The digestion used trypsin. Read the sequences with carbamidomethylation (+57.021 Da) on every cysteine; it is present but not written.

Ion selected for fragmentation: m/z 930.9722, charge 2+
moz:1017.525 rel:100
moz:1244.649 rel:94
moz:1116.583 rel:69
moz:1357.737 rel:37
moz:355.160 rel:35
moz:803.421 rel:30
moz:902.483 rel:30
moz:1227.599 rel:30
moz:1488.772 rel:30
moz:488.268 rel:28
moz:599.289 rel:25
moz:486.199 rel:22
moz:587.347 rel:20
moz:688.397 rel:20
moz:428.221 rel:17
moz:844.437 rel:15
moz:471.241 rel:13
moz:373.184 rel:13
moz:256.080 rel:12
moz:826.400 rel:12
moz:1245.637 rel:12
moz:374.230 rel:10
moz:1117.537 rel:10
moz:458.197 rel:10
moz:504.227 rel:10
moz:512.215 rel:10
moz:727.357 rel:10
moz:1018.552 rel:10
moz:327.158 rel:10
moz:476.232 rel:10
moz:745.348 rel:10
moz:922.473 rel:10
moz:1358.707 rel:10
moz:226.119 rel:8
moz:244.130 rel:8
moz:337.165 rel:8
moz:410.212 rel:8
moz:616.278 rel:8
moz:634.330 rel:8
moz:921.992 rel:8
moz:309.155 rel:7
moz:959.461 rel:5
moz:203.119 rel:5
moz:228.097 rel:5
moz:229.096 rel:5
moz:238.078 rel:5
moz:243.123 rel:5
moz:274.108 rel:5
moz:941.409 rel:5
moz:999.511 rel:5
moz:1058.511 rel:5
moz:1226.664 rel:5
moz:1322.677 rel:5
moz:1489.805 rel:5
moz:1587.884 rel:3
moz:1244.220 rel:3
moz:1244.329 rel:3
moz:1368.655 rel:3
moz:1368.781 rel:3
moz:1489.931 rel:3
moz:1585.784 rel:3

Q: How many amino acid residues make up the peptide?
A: 18 residues.

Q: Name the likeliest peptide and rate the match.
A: EGSVMLQVDVDTVNGGLK
Match confidence: 0.99
Other possibilities: none in contention

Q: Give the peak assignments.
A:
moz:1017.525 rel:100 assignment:y10
moz:1244.649 rel:94 assignment:y12
moz:1116.583 rel:69 assignment:y11
moz:1357.737 rel:37 assignment:y13
moz:355.160 rel:35 assignment:b4-18
moz:803.421 rel:30 assignment:y8
moz:902.483 rel:30 assignment:y9
moz:1227.599 rel:30 assignment:y12-17
moz:1488.772 rel:30 assignment:y14
moz:488.268 rel:28 assignment:y5
moz:599.289 rel:25 assignment:b6-18
moz:486.199 rel:22 assignment:b5-18
moz:587.347 rel:20 assignment:y6
moz:688.397 rel:20 assignment:y7
moz:428.221 rel:17 assignment:?
moz:844.437 rel:15 assignment:b8
moz:471.241 rel:13 assignment:y5-17
moz:373.184 rel:13 assignment:b4
moz:256.080 rel:12 assignment:?
moz:826.400 rel:12 assignment:b8-18
moz:1245.637 rel:12 assignment:y12 M+1
moz:374.230 rel:10 assignment:y4
moz:1117.537 rel:10 assignment:?
moz:458.197 rel:10 assignment:?
moz:504.227 rel:10 assignment:b5
moz:512.215 rel:10 assignment:?
moz:727.357 rel:10 assignment:b7-18
moz:1018.552 rel:10 assignment:?
moz:327.158 rel:10 assignment:?
moz:476.232 rel:10 assignment:?
moz:745.348 rel:10 assignment:b7
moz:922.473 rel:10 assignment:precursor-17^2
moz:1358.707 rel:10 assignment:?
moz:226.119 rel:8 assignment:int(GSV-18)
moz:244.130 rel:8 assignment:int(GSV)
moz:337.165 rel:8 assignment:?
moz:410.212 rel:8 assignment:?
moz:616.278 rel:8 assignment:?
moz:634.330 rel:8 assignment:?
moz:921.992 rel:8 assignment:precursor-18^2
moz:309.155 rel:7 assignment:?
moz:959.461 rel:5 assignment:b9
moz:203.119 rel:5 assignment:?
moz:228.097 rel:5 assignment:?
moz:229.096 rel:5 assignment:int(NGG)
moz:238.078 rel:5 assignment:?
moz:243.123 rel:5 assignment:?
moz:274.108 rel:5 assignment:b3
moz:941.409 rel:5 assignment:b9-18
moz:999.511 rel:5 assignment:y10-18
moz:1058.511 rel:5 assignment:b10
moz:1226.664 rel:5 assignment:y12-18
moz:1322.677 rel:5 assignment:?
moz:1489.805 rel:5 assignment:?
moz:1587.884 rel:3 assignment:y15
moz:1244.220 rel:3 assignment:?
moz:1244.329 rel:3 assignment:?
moz:1368.655 rel:3 assignment:?
moz:1368.781 rel:3 assignment:?
moz:1489.931 rel:3 assignment:?
moz:1585.784 rel:3 assignment:?

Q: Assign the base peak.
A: The peak at m/z 1017.525 is assigned to y10, which represents the last 10 residues (DVDTVNGGLK), charge 1+.